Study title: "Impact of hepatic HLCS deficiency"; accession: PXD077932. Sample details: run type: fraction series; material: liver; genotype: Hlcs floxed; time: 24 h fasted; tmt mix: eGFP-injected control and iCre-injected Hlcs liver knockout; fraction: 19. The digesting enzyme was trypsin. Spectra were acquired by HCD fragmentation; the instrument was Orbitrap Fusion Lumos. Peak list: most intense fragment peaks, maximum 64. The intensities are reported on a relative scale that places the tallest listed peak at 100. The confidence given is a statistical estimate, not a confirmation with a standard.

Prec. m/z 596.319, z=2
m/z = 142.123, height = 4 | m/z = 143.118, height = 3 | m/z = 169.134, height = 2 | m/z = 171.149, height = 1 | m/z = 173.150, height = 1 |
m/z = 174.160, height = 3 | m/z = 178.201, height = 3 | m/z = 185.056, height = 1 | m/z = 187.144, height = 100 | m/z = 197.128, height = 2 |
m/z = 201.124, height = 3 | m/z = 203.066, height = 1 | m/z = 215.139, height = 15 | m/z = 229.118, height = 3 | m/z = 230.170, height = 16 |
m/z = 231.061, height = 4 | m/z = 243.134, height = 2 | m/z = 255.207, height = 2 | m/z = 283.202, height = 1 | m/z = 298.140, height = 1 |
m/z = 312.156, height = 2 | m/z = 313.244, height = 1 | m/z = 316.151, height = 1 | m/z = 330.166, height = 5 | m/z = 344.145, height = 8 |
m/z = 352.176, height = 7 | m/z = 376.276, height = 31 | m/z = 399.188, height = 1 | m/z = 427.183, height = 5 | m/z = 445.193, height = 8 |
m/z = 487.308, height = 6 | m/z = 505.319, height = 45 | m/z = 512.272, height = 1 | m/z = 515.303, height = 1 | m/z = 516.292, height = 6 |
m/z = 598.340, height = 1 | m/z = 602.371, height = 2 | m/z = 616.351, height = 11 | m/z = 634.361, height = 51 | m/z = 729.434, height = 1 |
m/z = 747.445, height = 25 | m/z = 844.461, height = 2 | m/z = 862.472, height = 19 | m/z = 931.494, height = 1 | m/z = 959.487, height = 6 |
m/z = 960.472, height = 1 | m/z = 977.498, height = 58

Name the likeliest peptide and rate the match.
TIDDLEEK(tmt) [very strong]

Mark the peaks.
376.276: y1
505.319: y2
634.361: y3
747.445: y4
862.472: y5
977.498: y6
215.139: b2
330.166: b3
445.193: b4
487.308: y2-H2O
616.351: y3-H2O
729.434: y4-H2O
844.461: y5-H2O
959.487: y6-H2O
960.472: y6-NH3
197.128: b2-H2O
312.156: b3-H2O
427.183: b4-H2O
187.144: a2
201.124: ID-CO internal
203.066: DD-CO internal
229.118: ID internal
231.061: DD internal
243.134: LE internal
344.145: IDD internal
230.170: whole tag